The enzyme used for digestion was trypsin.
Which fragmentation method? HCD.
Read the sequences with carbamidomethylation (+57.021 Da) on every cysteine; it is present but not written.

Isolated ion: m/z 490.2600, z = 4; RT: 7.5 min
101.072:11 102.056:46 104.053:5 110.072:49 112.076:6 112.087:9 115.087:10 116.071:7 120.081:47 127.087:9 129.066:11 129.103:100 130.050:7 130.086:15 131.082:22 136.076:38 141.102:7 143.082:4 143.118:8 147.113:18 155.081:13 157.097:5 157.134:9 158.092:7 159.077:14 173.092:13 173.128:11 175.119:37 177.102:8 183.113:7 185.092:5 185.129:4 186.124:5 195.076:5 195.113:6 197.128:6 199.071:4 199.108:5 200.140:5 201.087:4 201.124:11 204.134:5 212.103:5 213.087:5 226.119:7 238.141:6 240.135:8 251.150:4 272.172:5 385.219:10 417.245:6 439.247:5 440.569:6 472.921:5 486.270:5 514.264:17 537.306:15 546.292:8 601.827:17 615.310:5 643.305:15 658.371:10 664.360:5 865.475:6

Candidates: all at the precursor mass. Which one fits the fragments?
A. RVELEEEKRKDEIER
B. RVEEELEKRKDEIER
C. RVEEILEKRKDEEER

Answer B: RVEEELEKRKDEIER. b and y ions matched in the spectrum: 6 for A, 10 for B and 3 for C.

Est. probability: 90%
Marked peaks:
* 175.119 = y1
* 417.245 = y3
* 546.292 = y4
* 537.306 = y8++
* 601.827 = y9++
* 658.371 = y10++
* 439.247 = y10+++
* 385.219 = b3
* 514.264 = b4
* 643.305 = b5
* 158.092 = y1-NH3
* 486.270 = a4
* 615.310 = a5
* 102.056 = imm(E)
* 112.087 = imm(R-NH3)